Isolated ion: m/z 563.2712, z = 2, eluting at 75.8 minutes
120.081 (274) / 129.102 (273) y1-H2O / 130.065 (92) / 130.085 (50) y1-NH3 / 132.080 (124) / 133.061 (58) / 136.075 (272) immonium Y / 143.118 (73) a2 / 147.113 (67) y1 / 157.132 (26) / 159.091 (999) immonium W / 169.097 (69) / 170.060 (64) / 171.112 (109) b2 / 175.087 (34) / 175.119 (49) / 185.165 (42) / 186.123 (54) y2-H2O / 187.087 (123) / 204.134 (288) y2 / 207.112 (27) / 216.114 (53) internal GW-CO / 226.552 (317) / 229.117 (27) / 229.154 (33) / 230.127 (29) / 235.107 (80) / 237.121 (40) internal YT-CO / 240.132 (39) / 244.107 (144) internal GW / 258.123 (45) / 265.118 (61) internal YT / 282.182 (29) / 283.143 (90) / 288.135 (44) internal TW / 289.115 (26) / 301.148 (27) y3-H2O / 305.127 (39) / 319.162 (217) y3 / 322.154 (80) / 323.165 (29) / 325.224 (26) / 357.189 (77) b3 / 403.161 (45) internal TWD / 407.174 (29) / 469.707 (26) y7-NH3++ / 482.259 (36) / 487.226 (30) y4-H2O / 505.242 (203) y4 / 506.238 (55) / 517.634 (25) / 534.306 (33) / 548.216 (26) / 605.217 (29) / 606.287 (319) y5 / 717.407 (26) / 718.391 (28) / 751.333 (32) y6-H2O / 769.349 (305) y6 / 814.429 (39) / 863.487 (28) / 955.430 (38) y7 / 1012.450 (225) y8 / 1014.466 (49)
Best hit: LGWYTWDGK, 99%
PTMs: none | Precursor error: -1.1 ppm | Backbone bonds with an ion: 8 of 8 | Measured neutral mass: 1124.528 Da

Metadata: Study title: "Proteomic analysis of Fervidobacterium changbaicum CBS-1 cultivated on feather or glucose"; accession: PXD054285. This sample is of Fervidobacterium changbaicum origin. Conditions of this sample: strain: CBS-1; genome: CP026721. Enzymatic digestion was performed using trypsin. Note that the instrument was Orbitrap Exploris 480.